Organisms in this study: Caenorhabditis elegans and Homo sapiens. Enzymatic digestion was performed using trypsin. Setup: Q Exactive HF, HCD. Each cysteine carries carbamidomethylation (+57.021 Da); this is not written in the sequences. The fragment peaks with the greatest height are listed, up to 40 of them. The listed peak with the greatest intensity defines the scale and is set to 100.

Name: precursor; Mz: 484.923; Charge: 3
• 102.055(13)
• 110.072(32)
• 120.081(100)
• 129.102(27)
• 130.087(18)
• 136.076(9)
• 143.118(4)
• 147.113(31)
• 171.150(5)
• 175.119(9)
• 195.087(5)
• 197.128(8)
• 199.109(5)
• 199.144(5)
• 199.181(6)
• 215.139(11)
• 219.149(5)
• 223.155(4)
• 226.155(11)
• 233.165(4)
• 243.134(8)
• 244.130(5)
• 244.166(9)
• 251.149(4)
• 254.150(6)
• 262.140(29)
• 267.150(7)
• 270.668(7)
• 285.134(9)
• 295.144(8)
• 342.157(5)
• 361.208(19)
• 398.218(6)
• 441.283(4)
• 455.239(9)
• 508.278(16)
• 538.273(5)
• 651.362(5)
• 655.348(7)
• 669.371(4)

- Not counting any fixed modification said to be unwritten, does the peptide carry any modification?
  Modifications to report: none.

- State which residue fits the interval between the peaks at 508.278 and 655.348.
  With a residue mass of 147.068, phenylalanine (F) matches the gap of 147.070.

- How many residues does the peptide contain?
  12 amino acid residues.

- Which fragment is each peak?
  147.113 [y1]; 262.140 [y2]; 361.208 [y3]; 508.278 [y4]; 655.348 [y5]; 398.218 [b3]; 455.239 [b4]; 669.371 [b6]; 129.102 [y1-H2O]; 130.087 [y1-NH3]; 244.130 [y2-H2O]; 651.362 [b6-H2O]; 233.165 [a2]; 195.087 [int(HG)]; 197.128 [int(LT-H2O)]; 215.139 [int(LT)]; 267.150 [int(FF-CO)]; 285.134 [int(FH)]; 295.144 [int(FF)]; 342.157 [int(FHG)]; 102.055 [imm(E)]; 110.072 [imm(H)]; 120.081 [imm(F)]

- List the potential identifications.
  1. IFHGLTEFFVDK (firm, 99%)

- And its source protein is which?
  Nuclear receptor corepressor 1 (gei-8, P34333, Caenorhabditis elegans), residues 148 to 159.

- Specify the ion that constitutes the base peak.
  m/z 120.081 = imm(F); the immonium ion of phenylalanine.

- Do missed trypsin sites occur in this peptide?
  No site was missed.